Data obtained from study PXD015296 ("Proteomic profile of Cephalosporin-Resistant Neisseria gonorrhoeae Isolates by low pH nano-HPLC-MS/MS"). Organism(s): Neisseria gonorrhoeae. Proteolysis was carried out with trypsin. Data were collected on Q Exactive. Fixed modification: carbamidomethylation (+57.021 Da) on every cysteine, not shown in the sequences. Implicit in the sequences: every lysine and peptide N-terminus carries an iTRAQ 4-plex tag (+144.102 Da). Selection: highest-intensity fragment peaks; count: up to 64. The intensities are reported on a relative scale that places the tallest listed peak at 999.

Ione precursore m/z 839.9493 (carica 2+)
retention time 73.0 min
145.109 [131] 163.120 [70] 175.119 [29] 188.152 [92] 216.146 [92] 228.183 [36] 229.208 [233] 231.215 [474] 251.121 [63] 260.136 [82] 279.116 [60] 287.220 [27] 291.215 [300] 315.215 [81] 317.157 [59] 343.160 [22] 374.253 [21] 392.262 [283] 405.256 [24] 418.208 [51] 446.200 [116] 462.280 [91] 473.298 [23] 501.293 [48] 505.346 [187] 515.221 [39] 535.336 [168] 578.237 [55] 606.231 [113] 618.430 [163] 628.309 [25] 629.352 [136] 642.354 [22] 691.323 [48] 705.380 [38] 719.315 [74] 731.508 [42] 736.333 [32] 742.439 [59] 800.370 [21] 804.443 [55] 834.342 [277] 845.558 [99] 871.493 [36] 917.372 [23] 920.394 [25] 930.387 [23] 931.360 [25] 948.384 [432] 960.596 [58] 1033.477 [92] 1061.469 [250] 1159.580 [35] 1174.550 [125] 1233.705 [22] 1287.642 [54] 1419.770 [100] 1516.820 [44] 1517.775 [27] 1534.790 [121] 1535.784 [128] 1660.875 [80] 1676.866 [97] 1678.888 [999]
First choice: N(deam)GECLDNILLTK (0.99)
PTMs: deamidation on N1
Elemental formula: C66[13C]6H123N17[15N]2O24S
Theoretical neutral mass: 1677.8851 Da
Explained intensity: 61%
Bonds covered: 11 of 11
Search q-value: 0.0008
Peak identities: intact tag 145.109; b1 260.136; y1 291.215; b2 317.157; LDN internal 343.160; y2-H2O 374.253; y2 392.262; a3 418.208; b3 446.200; y3 505.346; a4 578.237; b4 606.231; y4 618.430; a5 691.323; b5 719.315; y5 731.508; b6 834.342; y6 845.558; a7 920.394; b7-NH3 931.360; b7 948.384; a8 1033.477; b8 1061.469; b9 1174.550; y9 1233.705; b10 1287.642; y11 1419.770; precursor 1678.888